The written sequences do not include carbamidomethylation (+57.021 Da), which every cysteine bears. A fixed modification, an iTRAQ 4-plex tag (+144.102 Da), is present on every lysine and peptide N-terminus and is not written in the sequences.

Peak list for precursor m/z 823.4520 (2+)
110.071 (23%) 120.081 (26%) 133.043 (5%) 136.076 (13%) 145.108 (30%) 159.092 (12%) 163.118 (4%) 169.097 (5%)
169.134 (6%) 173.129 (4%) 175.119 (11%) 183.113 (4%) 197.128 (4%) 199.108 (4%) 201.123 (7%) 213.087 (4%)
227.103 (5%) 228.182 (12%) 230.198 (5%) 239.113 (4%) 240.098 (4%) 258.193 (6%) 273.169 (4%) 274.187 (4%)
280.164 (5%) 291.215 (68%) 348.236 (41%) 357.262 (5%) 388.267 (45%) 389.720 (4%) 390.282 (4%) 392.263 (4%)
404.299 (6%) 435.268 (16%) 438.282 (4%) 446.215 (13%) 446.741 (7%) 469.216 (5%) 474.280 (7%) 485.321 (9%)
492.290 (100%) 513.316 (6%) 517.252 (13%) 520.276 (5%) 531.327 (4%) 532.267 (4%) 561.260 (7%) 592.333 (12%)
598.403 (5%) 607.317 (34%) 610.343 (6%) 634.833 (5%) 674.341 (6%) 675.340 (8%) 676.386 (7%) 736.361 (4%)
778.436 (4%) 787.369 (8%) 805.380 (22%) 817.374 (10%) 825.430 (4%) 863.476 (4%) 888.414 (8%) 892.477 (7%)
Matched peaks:
* 145.108 = cleaved tag
* 159.092 = immonium W
* 274.187 = y1-NH3
* 291.215 = y1
* 388.267 = y2
* 446.215 = b2
* 517.252 = b3
* 592.333 = y10-NH3++
* 817.374 = b5
* 888.414 = b6
Suggested sequence: WDAWNALGSLPK
Estimated probability: 99%
Other contenders: -
PTMs: only the fixed ones
Calculated mass: 1644.8868 Da
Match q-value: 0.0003
Source protein: Enoyl-CoA delta isomerase 2 (Eci2, Q9WUR2)
Residues the ladder does not order: W1-D2, W4-N5, L7-L10

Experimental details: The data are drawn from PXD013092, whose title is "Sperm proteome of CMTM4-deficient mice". Biological source: Mus musculus. Recorded for this sample: material: sperm; itraq mix: Cmtm4 knockout and wild type. The protease here was trypsin. Spectra from Q Exactive.